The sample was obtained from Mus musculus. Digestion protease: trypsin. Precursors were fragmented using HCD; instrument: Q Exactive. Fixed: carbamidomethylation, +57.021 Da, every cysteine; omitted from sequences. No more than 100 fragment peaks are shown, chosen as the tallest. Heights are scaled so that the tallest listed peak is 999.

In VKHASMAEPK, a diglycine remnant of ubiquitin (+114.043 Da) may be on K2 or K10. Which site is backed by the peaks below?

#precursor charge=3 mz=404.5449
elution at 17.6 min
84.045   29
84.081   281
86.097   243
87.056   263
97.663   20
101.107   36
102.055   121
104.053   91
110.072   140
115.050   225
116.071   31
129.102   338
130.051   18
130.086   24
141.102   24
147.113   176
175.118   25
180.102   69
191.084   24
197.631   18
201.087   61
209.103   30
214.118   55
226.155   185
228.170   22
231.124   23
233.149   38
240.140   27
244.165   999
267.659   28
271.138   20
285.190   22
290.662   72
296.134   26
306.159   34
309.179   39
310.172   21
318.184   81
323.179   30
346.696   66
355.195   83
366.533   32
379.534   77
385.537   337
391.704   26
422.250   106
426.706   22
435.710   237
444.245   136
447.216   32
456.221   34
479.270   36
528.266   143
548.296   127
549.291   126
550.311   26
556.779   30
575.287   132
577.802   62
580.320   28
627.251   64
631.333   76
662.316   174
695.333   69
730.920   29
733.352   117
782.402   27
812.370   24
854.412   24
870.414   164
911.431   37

The modification is placed on K2, which gives VK[GG]HASMAEPK. The fragment evidence, y1 at 147.113, y2 at 244.165 and y8²⁺ at 435.710, agrees with K2 but not with K10.

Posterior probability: 99%
Fragment matches: 84.05 imm(E-H2O), 84.08 imm(K-NH3), 101.11 imm(K), 102.06 imm(E), 104.05 imm(M), 110.07 imm(H), 129.10 y1-H2O, 130.09 y1-NH3, 147.11 y1, 226.16 y2-H2O, 240.14 b3²⁺, 244.17 y2, 296.13 int HAS, 310.17 b5-H2O²⁺, 355.20 y3-H2O, 426.71 y8-H2O²⁺, 435.71 y8²⁺, 444.25 y4, 479.27 b3, 550.31 b4, 556.78 y9²⁺, 575.29 y5, 662.32 y6, 733.35 y7, 870.41 y8